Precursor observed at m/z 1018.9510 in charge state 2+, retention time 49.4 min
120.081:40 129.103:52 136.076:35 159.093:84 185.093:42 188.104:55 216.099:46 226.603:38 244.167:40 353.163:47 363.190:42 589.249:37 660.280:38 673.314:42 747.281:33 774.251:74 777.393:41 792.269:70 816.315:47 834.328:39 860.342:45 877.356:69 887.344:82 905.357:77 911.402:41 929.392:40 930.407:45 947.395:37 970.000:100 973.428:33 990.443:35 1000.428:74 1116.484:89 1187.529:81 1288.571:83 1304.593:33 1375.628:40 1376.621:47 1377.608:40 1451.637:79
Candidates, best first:
1. NTPSWYTAGEQEYFTDK (99%)
Theoretical neutral mass: 2035.8800 Da
Matched intensity: 39%
Bonds covered: 8 of 16
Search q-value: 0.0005
Matched peaks: y3+ (363.190); y5+ (673.314); y7+ (930.407); y9+ (1116.484); y10+ (1187.529); y11+ (1288.571); y12+ (1451.637); y15++ (911.402); b2+ (216.099); y1-H2O+ (129.103); a2+ (188.104); imm F (120.081); imm Y (136.076); imm W (159.093)

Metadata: Source organism: Arabidopsis thaliana. The sample: strain: Col-0; genotype: wild type; treatment: 15N metabolic labelling. Enzymatic digestion was performed using trypsin. Acquisition details: instrument Orbitrap Exploris 240, fragmentation HCD.